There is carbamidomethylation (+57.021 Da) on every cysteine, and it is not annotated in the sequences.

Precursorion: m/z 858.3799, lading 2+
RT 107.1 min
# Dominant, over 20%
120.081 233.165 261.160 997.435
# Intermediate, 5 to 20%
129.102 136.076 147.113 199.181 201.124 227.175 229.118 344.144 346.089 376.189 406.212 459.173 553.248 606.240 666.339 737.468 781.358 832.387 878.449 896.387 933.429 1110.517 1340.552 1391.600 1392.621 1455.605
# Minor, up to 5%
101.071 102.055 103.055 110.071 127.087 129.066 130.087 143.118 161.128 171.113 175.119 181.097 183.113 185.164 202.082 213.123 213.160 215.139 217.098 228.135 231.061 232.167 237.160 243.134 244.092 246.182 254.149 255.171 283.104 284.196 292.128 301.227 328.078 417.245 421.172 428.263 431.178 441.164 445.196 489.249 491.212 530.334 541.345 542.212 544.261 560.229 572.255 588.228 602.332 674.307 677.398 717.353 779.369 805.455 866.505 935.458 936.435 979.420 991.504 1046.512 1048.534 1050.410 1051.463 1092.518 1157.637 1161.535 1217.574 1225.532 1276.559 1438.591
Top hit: FLDDDLTDDIM[Oxidation]CVK
Posterior probability: 99%
Alternatives: -
PTMs: oxidation on M11 | Chemical formula: C72H114N16O28S2 | Precursor mass error: +1.3 ppm | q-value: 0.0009 | Protein: Alpha-lactalbumin (LALBA, P00711) | Protein positions: 99-112
Annotated peaks:
y1	147.113
y2	246.182
y3	406.212
y4	553.248
y6	781.358
y7	896.387
y8	997.435
y9	1110.517
y12	1455.605
b2	261.160
b3	376.189
b4	491.212
b5	606.240
y1-H2O	129.102
y1-NH3	130.087
y4-CH4SO	489.249
y5-CH4SO	602.332
y7-CH4SO	832.387
y8-CH4SO	933.429
y8-H2O	979.420
y12-CH4SO	1391.600
b5-H2O	588.228
a2	233.165
LD-CO internal	201.124
LT internal	215.139
LD internal	229.118
DD internal	231.061
LDD internal	344.144
DDD internal	346.089
DDLT internal	445.196
LDDD internal	459.173
immonium F	120.081

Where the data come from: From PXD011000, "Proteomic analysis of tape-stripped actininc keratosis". Species of origin: Homo sapiens. Conditions of this sample: material: skin stratum corneum (tape strip); clinical group: normal skin. Proteins were cut into peptides with trypsin. Instrument: Q Exactive (fragmentation by HCD).